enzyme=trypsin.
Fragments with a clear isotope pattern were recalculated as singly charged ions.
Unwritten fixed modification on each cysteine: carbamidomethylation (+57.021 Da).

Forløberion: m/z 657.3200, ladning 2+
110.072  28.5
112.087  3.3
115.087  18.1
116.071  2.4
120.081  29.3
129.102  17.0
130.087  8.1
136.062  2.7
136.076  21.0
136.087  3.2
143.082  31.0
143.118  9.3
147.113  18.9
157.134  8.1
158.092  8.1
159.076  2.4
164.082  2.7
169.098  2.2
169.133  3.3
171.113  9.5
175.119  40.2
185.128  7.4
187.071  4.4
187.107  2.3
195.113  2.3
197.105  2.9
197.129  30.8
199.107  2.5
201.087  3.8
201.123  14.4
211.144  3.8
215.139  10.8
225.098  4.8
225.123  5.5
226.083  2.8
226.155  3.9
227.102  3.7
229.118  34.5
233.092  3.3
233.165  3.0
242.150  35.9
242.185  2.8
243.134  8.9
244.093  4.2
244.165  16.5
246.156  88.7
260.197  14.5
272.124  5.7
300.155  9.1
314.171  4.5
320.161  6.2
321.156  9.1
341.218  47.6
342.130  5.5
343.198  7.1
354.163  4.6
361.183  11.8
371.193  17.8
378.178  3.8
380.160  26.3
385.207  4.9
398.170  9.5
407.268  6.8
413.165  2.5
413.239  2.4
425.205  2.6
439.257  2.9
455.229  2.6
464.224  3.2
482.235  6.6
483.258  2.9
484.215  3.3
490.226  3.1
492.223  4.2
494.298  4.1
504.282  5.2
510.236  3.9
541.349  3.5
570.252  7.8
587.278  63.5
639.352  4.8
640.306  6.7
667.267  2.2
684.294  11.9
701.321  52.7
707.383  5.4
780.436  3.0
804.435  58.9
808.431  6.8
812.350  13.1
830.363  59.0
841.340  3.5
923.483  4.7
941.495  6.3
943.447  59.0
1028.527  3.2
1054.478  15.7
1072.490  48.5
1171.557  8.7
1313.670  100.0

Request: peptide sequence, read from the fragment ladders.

The precursor at m/z 657.3200, charge 2+, has a neutral mass of 1312.625 Da.

Stepping through the y ions from the C-terminus, beginning from water plus a proton (19.018):
y1 175.119: +156.101 = R
y2 246.156: +71.037 = A
y3 361.183: +115.027 = D
y4 490.226: +129.043 = E
y5 587.278: +97.052 = P
y6 701.321: +114.043 = N
y7 830.363: +129.042 = E
y8 943.447: +113.084 = L/I
y9 1072.490: +129.043 = E
y10 1171.557: +99.067 = V
Gap between the last y ion and the whole peptide (MH+): 142.08 = possibly A + A

Series: b; read from: N-terminus; start: a proton (1.007):
b2 143.082: +142.075 = possibly A + A
b3 242.150: +99.068 = V
b4 371.193: +129.043 = E

Together the steps give <142.075>VELENPEDAR, with each open stretch written as its mass. Read L as L or I.

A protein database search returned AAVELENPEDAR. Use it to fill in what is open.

AA accounts for the 142.075 gap (calc. 142.074).
The peptide's calculated mass is 1312.626 Da.

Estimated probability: 99%
Explained peaks: 112.087 immonium R-NH3, 115.087 a2, 143.082 b2, 143.118 internal AV-CO, 158.092 y1-NH3, 159.076 internal DA-CO, 171.113 internal AV, 175.119 y1, 187.071 internal DA, 199.107 internal PE-CO, 201.123 internal VE-CO, 215.139 internal EL-CO, 225.123 internal EL-H2O, 226.083 internal EN-H2O, 227.102 internal PE, 229.118 internal VE, 242.150 b3, 243.134 internal EL, 244.093 internal EN, 246.156 y2, 300.155 internal AVE, 342.130 internal PED, 343.198 a4, 361.183 y3, 371.193 b4, 413.165 internal PEDA, 413.239 internal AVEL, 490.226 y4, 570.252 y5-NH3, 587.278 y5, 684.294 y6-NH3, 701.321 y6, 812.350 y7-H2O, 830.363 y7, 943.447 y8, 1054.478 y9-H2O, 1072.490 y9, 1171.557 y10